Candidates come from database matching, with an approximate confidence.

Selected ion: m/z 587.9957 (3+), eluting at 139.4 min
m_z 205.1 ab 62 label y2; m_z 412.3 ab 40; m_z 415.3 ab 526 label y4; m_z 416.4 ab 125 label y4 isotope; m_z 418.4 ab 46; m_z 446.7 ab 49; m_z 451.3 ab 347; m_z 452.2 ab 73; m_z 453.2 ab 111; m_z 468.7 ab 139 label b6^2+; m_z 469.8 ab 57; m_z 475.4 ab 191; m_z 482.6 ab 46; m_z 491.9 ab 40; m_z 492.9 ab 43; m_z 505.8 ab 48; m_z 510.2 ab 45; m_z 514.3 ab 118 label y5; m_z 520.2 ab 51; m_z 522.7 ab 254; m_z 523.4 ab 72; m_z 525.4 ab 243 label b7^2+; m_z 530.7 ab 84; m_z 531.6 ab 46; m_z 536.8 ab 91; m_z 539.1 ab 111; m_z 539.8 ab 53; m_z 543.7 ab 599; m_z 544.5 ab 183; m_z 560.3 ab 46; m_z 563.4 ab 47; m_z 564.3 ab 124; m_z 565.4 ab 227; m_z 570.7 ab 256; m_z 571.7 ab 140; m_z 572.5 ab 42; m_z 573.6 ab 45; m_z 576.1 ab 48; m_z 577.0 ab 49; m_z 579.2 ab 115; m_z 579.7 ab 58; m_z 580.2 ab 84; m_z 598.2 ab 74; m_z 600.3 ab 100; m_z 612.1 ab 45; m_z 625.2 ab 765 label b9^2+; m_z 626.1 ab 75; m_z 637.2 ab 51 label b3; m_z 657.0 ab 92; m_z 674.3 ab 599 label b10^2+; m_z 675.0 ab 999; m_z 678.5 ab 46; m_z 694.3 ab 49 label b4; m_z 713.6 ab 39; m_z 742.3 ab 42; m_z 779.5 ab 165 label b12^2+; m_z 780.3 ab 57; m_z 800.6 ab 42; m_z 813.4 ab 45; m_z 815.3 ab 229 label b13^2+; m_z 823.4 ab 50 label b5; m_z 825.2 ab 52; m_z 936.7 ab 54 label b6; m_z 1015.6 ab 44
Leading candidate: (+304.21)-QGFGELLQAVPLAD [high]
Matched intensity: 36%; Bond coverage: 9 of 13; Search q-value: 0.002; Source protein: DNA repair nuclease/redox regulator APEX1 (Apex1, P28352); Protein positions: 237-250; Organism: Mus musculus; Cleavage: one end was not made by the enzyme; Order not fixed by the main ion series: Q1-F3, Q8-A9, P11-L12

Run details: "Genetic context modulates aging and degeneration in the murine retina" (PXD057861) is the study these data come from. organism=Mus musculus. Conditions of this sample: material: retina; mixed conditions: nine mouse strains at 4, 12 and 18 months, both sexes, plus pooled carrier channel. Digestion of the proteins employed trypsin. Instrument: Orbitrap Eclipse (fragmentation by CID). Low-resolution MS/MS; allow 0.5 m/z on fragment masses.